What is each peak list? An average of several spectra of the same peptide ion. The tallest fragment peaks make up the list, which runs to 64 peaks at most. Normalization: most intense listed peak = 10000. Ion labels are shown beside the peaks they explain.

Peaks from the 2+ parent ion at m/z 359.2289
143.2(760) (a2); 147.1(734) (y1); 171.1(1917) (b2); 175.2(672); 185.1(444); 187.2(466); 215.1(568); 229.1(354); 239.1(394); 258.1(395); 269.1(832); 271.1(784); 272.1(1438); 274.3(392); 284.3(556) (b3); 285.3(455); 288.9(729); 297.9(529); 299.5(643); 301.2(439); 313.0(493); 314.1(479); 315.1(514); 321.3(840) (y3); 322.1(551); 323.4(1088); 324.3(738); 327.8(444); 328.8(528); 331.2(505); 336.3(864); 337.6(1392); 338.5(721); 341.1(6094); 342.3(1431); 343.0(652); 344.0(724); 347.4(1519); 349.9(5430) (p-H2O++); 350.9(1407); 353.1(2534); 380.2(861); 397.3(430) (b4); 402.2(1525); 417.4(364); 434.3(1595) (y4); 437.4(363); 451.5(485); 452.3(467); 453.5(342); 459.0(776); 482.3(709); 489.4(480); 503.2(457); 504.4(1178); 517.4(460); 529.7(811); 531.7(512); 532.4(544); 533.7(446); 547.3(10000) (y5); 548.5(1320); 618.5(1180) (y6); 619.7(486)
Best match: VALISSK (tentative); alternatively VAIISSK (tentative)
Mass alone cannot separate the I and L versions.

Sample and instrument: Organism(s): Schizosaccharomyces pombe. Ion dissociation was performed by CID. The fragment scans are low resolution (about ±0.5 m/z).